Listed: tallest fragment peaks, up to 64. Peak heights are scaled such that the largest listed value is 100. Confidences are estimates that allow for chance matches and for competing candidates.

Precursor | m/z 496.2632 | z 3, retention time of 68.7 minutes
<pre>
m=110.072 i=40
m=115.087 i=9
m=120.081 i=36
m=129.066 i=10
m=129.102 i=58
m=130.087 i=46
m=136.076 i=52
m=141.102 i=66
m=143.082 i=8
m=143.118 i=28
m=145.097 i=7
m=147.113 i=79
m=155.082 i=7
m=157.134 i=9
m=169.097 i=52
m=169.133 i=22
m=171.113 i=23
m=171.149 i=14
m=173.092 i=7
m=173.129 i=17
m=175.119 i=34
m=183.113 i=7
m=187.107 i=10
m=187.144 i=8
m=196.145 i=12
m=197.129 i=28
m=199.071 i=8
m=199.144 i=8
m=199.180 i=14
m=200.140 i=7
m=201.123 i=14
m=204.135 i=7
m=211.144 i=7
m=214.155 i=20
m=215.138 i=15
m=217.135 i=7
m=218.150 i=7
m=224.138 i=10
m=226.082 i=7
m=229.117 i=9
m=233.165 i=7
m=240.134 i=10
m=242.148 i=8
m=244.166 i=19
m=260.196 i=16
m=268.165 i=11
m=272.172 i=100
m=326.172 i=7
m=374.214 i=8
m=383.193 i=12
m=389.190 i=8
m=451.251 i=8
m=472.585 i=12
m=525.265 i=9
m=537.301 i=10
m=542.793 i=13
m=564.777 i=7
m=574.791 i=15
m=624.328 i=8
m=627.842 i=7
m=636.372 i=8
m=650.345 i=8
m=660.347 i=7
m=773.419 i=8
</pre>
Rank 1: APAVVM[Oxidation]EHVNYIK (near certain)
PTMs: oxidation on M6
Elemental formula: C67H107N17O19S
Error: +1.9 ppm
Intensity explained: 44%
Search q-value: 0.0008
Measured neutral mass: 1485.768 Da
Order taken from the database: M6-E7, N10-Y11
Ions assigned:
y1	147.113
y2	260.196
y4	537.301
y5	636.372
y6	773.419
y8^2	525.265
y9^2	574.791
y10^2	624.328
y12^3	472.585
b2	169.097
b3	240.134
y1-18	129.102
y1-17	130.087
y9-64^2	542.793
a2	141.102
internal-PAV	268.165
H immonium	110.072
Y immonium	136.076

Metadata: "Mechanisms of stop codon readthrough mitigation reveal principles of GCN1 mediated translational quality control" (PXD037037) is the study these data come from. Species in the dataset: Caenorhabditis elegans and Homo sapiens. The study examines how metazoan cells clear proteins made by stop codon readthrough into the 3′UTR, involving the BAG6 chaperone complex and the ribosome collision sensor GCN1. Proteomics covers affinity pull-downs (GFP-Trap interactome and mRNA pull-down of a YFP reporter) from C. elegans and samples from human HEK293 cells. The digesting enzyme was trypsin. Which instrument and fragmentation? Q Exactive HF and HCD.